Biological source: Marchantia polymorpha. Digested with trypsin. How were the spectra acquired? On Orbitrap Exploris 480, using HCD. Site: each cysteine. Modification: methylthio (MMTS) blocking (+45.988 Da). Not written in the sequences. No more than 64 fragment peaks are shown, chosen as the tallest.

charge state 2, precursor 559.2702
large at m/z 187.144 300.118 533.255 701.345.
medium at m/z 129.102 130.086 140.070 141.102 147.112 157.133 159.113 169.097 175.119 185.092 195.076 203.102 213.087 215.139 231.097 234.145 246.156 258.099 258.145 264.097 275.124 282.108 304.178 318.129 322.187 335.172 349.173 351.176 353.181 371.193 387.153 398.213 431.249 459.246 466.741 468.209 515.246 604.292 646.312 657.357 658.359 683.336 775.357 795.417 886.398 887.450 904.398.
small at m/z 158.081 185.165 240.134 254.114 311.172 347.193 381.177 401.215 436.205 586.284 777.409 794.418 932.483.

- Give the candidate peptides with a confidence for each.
  #1 ETSVPAPSDSK (0.99)

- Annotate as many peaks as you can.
  129.102: y1-H2O
130.086: y1-NH3
141.102: internal PA-CO
147.112: y1
169.097: internal PA
185.092: internal PS
203.102: a2
213.087: b2-H2O
231.097: b2
234.145: y2
300.118: b3-H2O
318.129: b3
349.173: y3
351.176: y7^2
353.181: internal PAPS
387.153: internal PSDS
436.205: y4
468.209: internal PAPSD
515.246: y5-H2O
533.255: y5
586.284: y6-H2O
604.292: y6
683.336: y7-H2O
701.345: y7
887.450: y9

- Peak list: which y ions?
  y1, y2, y3, y4, y5, y6, y7 and y9.

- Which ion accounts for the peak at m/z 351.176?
  m/z 351.176 corresponds to y7^2, i.e. the last 7 residues (PAPSDSK), charge 2+.

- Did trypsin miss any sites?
  No missed cleavages.